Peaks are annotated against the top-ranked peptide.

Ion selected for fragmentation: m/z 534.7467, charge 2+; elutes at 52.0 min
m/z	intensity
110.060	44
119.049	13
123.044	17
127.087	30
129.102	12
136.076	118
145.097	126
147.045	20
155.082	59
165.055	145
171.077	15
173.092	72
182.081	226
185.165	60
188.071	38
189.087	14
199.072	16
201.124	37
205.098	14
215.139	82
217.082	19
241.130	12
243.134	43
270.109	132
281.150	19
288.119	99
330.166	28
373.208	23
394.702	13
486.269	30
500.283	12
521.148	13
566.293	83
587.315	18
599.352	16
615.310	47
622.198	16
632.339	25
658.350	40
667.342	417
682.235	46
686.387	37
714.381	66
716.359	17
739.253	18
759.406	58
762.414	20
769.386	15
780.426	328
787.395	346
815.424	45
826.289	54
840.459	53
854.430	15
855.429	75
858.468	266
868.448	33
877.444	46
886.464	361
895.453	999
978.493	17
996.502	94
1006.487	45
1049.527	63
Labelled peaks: 182.081 [y1], 136.076 [imm. Y], 215.139 [a2], 243.134 [b2], 658.350 [b6], 330.166 [b3]
Candidate: LESLNTDNY
Chance of being right: 90%
Competing matches: none in contention
Modifications: none | Matched intensity: 10% | Cleavages seen: 4 of 8 | Protein: Dynein axonemal heavy chain 17 (DNAH17, Q9UFH2) | Position in protein: 2469-2477 | Organism: Homo sapiens | Neutral mass: 1067.479 Da | Residues the ladder does not order: L1-E2, L4-T6, D7-N8
Probably mixed in: ATDLTREVY (2+, m/z 534.27): 173.092 [b2], 281.150 [y2], 288.119 [b3], 566.293 [y4], 667.342 [y5], 780.426 [y6], 787.395 [b7], 886.464 [b8], 895.453 [y7], 996.502 [y8]

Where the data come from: Sample source (organism): Homo sapiens. Experimental condition: material: primary tumor tissue (colon); clinical group: colorectal signet ring cell carcinoma; extract: HLA class I peptides (W6/32 immunoprecipitation). A protease was not used on the sample before the peptides were measured. Acquisition was done on Orbitrap Ascend.